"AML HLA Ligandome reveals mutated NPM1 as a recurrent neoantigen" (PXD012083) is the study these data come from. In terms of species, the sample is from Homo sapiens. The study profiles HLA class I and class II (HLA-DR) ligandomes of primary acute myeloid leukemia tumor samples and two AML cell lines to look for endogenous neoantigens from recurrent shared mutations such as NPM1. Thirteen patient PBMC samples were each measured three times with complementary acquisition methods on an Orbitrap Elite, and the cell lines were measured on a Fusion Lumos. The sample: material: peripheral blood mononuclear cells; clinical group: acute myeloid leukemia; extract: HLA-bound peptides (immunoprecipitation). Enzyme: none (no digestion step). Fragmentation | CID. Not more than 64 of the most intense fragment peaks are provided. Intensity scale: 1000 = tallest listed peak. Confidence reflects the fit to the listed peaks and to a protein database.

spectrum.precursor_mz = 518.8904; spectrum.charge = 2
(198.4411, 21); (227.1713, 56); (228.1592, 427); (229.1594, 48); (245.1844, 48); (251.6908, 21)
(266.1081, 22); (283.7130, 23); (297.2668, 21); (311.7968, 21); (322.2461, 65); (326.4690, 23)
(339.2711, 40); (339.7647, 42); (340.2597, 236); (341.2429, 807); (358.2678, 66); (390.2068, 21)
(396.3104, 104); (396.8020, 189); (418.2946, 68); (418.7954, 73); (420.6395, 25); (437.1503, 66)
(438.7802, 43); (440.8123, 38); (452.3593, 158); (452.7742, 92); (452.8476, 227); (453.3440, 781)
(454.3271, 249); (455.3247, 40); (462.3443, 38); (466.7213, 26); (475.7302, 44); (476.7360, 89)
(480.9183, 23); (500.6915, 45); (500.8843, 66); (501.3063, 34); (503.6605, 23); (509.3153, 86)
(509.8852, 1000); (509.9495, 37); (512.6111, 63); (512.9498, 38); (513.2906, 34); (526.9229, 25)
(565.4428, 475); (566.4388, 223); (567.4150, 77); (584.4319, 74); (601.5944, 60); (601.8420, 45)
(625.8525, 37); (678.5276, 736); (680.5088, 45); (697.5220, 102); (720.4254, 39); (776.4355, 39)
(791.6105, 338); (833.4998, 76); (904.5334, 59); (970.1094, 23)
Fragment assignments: b_2 = 227.1713 | y_2 = 245.1844 | b_3-18 = 322.2461 | b_3 = 340.2597 | y_3 = 358.2678 | b_4 = 453.3440 | parent-18^2 = 509.8852 | b_5 = 566.4388 | y_5 = 584.4319 | y_6 = 697.5220
Top hit: LLLLLLLLL - 10%; alternatively LLILILLLL - 10%; alternatively LILILLLLL - 10%; alternatively LLLLLLLLI - 10%; alternatively none of these - 60%
Mass alone cannot separate the I and L versions.